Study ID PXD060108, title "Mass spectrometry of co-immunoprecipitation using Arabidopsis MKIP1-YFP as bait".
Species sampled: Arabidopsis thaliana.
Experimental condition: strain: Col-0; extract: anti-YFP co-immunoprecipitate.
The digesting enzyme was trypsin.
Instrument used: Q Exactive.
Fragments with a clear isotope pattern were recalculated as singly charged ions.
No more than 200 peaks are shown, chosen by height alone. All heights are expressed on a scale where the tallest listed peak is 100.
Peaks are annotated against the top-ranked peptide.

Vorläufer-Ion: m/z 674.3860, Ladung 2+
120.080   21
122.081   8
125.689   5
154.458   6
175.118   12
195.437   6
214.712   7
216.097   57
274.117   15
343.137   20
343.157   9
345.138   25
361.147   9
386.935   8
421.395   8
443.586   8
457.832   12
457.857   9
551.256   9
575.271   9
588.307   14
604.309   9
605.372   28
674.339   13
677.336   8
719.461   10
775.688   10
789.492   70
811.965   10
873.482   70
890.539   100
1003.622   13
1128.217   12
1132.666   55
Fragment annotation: y_1 +R = 175.118; y_5 = 605.372; y_7 +AI = 789.492; y_8 +T = 890.539; y_9 +L = 1003.622; y_10 +E = 1132.666; b_2 +SQ = 216.097; b_3 +E = 345.138; imm. F = 120.080
Ranking:
* SQELTAIFLAVR (50%)
* SQELTALFLAVR (50%)
Observed mass: 1346.757 Da